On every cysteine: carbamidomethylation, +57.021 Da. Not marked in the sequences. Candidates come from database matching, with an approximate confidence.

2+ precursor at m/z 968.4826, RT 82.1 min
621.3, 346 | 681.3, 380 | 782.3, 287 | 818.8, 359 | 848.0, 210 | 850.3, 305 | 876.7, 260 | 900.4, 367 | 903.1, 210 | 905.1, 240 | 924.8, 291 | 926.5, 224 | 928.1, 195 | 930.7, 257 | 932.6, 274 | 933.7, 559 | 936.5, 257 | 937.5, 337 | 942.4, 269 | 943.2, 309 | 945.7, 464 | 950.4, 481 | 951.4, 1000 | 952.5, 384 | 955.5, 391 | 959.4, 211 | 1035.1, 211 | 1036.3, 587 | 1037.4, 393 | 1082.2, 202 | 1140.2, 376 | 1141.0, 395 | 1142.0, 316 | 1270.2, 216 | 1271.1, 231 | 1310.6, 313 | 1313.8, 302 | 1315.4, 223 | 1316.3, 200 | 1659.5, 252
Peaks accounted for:
621.3  y5
850.3  y7
900.4  b8
959.4  prec-H2O++
1036.3  y9
1037.4  y9 isotope
1315.4  b12
1316.3  b12 isotope
Best match: GVDEILCISVNDPFVMK (confidence 60%)

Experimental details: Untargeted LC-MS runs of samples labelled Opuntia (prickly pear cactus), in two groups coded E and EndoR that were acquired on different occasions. Protein digestion was performed with trypsin. MS2 fragmentation method: CID. MS2 resolution: low (0.5 m/z tolerance).